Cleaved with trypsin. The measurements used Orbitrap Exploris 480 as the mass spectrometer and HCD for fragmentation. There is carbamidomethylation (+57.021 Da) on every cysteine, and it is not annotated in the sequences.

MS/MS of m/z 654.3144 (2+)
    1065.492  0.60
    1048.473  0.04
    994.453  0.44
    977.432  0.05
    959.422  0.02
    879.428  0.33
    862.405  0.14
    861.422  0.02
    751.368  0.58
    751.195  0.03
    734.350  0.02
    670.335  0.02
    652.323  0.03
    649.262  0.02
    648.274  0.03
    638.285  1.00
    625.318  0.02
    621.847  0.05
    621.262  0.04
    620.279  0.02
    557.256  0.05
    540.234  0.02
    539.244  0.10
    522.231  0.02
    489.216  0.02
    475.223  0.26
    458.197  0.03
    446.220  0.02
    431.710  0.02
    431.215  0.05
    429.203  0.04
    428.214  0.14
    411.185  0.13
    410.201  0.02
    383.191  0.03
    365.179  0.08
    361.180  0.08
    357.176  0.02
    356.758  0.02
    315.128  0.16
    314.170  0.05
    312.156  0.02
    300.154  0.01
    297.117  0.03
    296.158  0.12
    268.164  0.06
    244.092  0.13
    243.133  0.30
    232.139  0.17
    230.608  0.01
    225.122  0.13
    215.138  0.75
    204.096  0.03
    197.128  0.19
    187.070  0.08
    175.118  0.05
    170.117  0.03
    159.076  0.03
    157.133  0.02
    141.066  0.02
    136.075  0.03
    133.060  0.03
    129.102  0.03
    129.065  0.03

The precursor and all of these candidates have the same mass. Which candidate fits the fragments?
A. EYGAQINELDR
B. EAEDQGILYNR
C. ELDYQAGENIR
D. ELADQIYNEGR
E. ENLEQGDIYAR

It's D: ELADQIYNEGR.

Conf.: 0.99
Matched peaks: 175.118 y1 | 232.139 y2 | 361.180 y3 | 475.223 y4 | 638.285 y5 | 751.368 y6 | 879.428 y7 | 994.453 y8 | 1065.492 y9 | 243.133 b2 | 314.170 b3 | 557.256 b5 | 670.335 b6 | 458.197 y4-NH3 | 620.279 y5-H2O | 621.262 y5-NH3 | 734.350 y6-NH3 | 861.422 y7-H2O | 862.405 y7-NH3 | 431.215 y7-H2O++ | 977.432 y8-NH3 | 489.216 y8-NH3++ | 1048.473 y9-NH3 | 225.122 b2-H2O | 296.158 b3-H2O | 411.185 b4-H2O | 539.244 b5-H2O | 652.323 b6-H2O | 215.138 a2 | 159.076 int. AD-CO | 187.070 int. AD | 244.092 int. DQ | 300.154 int. LAD | 315.128 int. ADQ | 357.176 int. DQI | 428.214 int. LADQ | 136.075 Imm-Y